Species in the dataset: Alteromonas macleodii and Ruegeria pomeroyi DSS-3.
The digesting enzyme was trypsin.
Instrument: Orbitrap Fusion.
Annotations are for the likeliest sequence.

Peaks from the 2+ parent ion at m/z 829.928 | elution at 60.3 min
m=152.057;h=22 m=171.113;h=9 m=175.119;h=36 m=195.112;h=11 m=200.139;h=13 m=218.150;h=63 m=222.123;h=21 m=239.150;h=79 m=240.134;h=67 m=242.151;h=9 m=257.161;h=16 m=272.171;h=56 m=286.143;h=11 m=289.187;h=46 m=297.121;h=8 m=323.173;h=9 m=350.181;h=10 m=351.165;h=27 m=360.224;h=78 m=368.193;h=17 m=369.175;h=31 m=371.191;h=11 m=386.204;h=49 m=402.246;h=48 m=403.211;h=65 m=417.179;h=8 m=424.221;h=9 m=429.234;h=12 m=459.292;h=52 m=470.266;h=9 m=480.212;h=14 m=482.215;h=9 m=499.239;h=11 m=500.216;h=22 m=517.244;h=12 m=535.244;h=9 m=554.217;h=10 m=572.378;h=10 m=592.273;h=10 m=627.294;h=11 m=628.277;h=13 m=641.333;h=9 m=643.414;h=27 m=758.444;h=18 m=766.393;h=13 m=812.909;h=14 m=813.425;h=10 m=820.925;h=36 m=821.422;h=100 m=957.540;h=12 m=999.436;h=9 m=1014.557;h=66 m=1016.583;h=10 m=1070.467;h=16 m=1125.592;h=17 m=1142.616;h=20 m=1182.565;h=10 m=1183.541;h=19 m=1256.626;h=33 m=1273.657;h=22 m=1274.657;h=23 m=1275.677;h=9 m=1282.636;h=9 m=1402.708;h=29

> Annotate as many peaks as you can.
int VA at 171.113, y2-H2O at 200.139, y2 at 218.150, b2-H2O at 239.150, b2-NH3 at 240.134, int VAA at 242.151, b2 at 257.161, y3 at 289.187, y4 at 360.224, b3-H2O at 368.193, b3-NH3 at 369.175, int ADAI at 371.191, b3 at 386.204, y5 at 459.292, y10-H2O 2+ at 470.266, b4-NH3 at 500.216, b4 at 517.244, b10-H2O 2+ at 535.244, y6 at 572.378, b11-NH3 2+ at 592.273, b5-H2O at 627.294, b5-NH3 at 628.277, y7 at 643.414, y8 at 758.444, precursor-H2O 2+ at 820.925, precursor-NH3 2+ at 821.422, y10 at 957.540, y11 at 1014.557, b10-NH3 at 1070.467, y12-NH3 at 1125.592, y12 at 1142.616, b11-H2O at 1182.565, b11-NH3 at 1183.541, y13-NH3 at 1256.626, y13 at 1273.657, y13 isotope at 1274.657, y14 at 1402.708

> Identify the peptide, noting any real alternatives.
#1 QKEMQGQADAIVAAAK - high, 99%

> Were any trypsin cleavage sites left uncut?
The chain stayed uncut after K2, which makes 1.